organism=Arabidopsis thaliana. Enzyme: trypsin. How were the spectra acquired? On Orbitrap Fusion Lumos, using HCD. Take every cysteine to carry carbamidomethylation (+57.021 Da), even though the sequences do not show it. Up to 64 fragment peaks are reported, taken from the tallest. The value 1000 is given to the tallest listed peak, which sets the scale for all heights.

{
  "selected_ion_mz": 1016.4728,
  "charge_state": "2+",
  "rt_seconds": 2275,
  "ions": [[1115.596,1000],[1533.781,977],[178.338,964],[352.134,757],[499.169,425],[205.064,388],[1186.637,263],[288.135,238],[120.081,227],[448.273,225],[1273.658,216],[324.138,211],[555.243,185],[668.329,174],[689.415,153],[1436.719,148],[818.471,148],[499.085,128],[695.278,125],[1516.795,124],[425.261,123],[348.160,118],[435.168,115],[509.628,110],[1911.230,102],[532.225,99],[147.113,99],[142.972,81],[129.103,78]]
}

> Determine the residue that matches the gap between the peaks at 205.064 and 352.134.
Between the peaks lies a gap of 147.070, matching phenylalanine (F), for which the residue mass is 147.068.

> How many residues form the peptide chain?
Residue count: 19.

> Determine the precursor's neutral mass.
By the relation M = (m/z − 1.00728) × 2, M is 2030.931 Da.

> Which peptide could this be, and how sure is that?
M[Oxidation]GFM[Oxidation]PYSAPAEEGAISTLK (0.99)

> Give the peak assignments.
imm(F)	120.081
y1-H2O	129.103
y1	147.113
b2	205.064
b3-CH4SO	288.135
a3	324.138
b3	352.134
b4-CH4SO	435.168
y4	448.273
b4	499.169
b5-CH4SO	532.225
internal PAEEGA	555.243
y7	689.415
y8	818.471
y11	1115.596
y12	1186.637
y13	1273.658
y14	1436.719
y15	1533.781

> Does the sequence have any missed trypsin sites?
No missed sites.

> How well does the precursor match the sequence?
m/z calculated: 1016.4737. Resulting error: -0.9 ppm.

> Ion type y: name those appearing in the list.
y1, y4, y7, y8, y11, y12, y13, y14 and y15.